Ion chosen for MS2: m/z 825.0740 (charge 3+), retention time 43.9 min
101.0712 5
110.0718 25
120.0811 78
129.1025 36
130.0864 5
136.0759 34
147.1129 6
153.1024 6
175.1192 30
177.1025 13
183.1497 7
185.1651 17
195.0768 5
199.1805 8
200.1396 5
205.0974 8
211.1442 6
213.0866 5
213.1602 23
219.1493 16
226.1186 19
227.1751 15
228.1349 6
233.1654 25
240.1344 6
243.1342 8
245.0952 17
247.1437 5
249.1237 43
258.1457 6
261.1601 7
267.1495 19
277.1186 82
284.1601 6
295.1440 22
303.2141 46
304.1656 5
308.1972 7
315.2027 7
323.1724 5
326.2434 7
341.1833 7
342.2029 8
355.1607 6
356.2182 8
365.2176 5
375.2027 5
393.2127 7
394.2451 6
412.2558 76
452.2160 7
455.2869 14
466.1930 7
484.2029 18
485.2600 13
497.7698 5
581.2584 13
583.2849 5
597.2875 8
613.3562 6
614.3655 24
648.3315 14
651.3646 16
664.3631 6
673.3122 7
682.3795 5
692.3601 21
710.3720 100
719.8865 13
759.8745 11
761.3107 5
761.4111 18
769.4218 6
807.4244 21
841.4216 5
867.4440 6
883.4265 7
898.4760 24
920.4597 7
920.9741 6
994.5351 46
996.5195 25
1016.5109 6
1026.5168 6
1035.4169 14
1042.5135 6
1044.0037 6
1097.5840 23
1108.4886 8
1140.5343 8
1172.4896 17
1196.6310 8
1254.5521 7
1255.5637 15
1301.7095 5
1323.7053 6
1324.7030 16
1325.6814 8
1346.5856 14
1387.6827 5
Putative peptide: FELPM[+15.9949]GTTEQPPLPQQTQPPAK and a sodium ion in place of a proton (+21.982 Da), position not fixed by the fragments [40%]
Peaks accounted for:
101.0712  imm. Q
120.0811  imm. F
129.1025  y1-18
130.0864  y1-17
147.1129  y1
200.1396  y2-18
249.1237  a2
277.1186  b2
308.1972  internal PPL
315.2027  y3
323.1724  internal QPP
394.2451  y4-18
412.2558  y4
497.7698  y9^2
583.2849  internal PQQTQ
651.3646  y12^2
769.4218  y7
920.4597  y17^2
994.5351  y9
1042.5135  y19^2
1108.4886  b10-64
1172.4896  b10

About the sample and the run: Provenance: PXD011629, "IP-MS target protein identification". Monoclonal antibodies were used to immunoprecipitate their target proteins from cell culture extracts, maize or zebrafish tissue lysates. The specific bands, identified by comparison with a negative antibody control on SDS-PAGE and Western blot, were excised and analysed by LC-MS/MS to identify the antigen. Experimental condition: material: SDS-PAGE gel band of immunoprecipitate; treatment: immunoprecipitation with monoclonal antibody; extract: antibody pull-down, in-gel digest. The protease used was trypsin. Fragmentation mode: HCD.